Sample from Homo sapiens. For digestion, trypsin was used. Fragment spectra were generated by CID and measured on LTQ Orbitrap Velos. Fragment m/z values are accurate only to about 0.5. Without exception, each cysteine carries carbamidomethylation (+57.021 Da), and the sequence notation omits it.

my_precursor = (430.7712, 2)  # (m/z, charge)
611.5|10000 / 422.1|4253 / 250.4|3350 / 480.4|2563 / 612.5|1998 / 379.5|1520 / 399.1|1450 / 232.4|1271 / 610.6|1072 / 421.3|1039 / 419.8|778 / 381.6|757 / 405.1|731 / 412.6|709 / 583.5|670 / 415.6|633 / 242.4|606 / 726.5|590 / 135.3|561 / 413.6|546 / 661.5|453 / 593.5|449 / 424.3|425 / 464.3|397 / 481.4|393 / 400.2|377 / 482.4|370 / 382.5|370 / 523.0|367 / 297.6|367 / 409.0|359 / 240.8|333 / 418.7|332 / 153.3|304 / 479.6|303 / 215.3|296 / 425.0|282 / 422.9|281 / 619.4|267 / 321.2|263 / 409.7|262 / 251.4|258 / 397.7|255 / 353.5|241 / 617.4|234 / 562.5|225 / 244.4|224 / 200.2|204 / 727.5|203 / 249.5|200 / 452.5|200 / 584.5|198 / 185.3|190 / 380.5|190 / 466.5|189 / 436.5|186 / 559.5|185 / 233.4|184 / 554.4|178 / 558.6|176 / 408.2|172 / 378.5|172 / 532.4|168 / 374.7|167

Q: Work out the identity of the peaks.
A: 153.3: y1; 250.4: y2; 215.3: b2; 464.3: b4; 611.5: b5; 135.3: y1-H2O; 232.4: y2-H2O; 379.5: y3-H2O; 593.5: b5-H2O; 422.1: parent-H2O^2+; 380.5: y3-H2O iso1; 612.5: b5 iso1

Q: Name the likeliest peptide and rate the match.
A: ITSR(+6.02)FPK(+6.02)
Match probability: 0.90
Other possibilities: none in contention

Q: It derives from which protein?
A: Ubiquitin carboxyl-terminal hydrolase 38 (USP38, Q8NB14), residues 932 to 938.

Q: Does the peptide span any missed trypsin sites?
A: No missed cleavages.